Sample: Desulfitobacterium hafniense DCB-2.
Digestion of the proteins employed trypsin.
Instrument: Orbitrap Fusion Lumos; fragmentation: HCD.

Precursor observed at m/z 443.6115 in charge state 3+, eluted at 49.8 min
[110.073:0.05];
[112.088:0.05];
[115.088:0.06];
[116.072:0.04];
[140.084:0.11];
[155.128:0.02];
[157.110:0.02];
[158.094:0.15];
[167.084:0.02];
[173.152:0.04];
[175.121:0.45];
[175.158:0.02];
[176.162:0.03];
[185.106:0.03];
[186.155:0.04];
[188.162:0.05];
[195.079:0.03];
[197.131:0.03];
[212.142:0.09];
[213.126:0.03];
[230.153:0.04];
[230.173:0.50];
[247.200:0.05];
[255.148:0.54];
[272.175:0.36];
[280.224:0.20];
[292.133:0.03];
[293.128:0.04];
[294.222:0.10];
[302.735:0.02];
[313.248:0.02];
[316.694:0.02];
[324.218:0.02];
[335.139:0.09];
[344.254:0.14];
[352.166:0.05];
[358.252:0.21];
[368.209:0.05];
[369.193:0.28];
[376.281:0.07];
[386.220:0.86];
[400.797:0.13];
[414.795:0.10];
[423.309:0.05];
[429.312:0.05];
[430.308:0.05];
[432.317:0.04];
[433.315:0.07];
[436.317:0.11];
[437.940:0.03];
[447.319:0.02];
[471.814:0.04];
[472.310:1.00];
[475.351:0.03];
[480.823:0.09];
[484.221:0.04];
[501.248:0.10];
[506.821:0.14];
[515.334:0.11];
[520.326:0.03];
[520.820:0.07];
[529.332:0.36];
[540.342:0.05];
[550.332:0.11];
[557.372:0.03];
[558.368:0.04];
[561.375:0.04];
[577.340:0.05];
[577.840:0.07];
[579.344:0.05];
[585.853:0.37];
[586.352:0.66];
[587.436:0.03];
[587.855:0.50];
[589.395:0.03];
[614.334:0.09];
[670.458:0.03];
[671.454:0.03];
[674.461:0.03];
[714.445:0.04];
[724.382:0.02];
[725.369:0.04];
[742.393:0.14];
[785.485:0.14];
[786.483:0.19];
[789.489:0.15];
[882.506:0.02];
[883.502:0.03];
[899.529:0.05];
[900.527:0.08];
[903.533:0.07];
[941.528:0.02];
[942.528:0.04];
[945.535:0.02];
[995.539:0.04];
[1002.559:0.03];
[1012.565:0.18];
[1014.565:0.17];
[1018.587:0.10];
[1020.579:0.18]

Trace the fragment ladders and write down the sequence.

The uncharged mass of the precursor at m/z 443.6115 (3+) is 1327.813 Da.

y ions read from the C-terminal end; the starting point is water plus a proton (19.018):
y1 175.121: +156.103 = R
y2 272.175: +97.054 = P
y3 386.220: +114.045 = N
y4 501.248: +115.028 = D
y5 614.334: +113.086 = L/I
y6 742.393: +128.059 = Q
Beyond the last y ion, up to the whole peptide (MH+): 586.43 = K(+229.16) with the terminal +229.16

Result: [TMT6plex]-K[TMT6plex]QLDNPR, 1327.798 Da (calculated). These steps cannot tell L from I.

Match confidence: confident
Fragment assignments:
- 472.310: b4++
- 386.220: y3
- 255.148: y2-NH3
- 230.173: cleaved tag
- 175.121: y1
- 272.175: y2
- 529.332: b5++
- 369.193: y3-NH3
- 358.252: b2++
- 158.094: y1-NH3
- 742.393: y6
- 414.795: b3++
- 501.248: y4
- 294.222: b1++
- 614.334: y5
- 520.820: b5-NH3++
- 112.088: Imm-R-NH3
- 368.209: y3-H2O
- 725.369: y6-NH3
- 484.221: y4-NH3
- 587.436: b1
- 437.940: prec-NH3+++
- 520.326: b5-H2O++
- 724.382: y6-H2O
- 157.110: y1-H2O